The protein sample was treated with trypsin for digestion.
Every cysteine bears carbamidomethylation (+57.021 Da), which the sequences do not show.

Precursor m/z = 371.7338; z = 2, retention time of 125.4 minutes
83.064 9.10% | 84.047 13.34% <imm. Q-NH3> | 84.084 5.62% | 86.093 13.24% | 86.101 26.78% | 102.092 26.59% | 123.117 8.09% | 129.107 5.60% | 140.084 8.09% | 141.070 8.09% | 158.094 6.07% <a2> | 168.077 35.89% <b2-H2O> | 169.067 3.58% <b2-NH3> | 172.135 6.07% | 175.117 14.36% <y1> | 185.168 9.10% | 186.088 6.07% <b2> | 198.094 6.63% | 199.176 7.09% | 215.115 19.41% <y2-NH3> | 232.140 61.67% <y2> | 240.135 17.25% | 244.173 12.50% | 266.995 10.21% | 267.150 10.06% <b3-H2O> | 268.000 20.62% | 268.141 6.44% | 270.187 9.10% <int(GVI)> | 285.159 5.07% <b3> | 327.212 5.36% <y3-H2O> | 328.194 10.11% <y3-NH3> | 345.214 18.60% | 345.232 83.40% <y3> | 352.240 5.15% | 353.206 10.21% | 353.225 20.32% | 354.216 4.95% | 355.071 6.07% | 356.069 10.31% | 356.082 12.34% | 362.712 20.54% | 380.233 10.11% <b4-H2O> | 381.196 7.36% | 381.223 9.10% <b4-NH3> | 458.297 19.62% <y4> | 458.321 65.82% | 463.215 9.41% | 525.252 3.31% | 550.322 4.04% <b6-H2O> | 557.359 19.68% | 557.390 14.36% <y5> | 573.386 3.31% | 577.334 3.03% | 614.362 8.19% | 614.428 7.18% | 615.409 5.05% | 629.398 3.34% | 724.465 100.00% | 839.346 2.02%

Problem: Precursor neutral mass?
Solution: Neutral mass = 2 × (m/z − 1.00728) = 741.453 Da.

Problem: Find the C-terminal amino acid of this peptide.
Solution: R (arginine).

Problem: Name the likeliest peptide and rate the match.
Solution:
  QGVIIGR (0.99)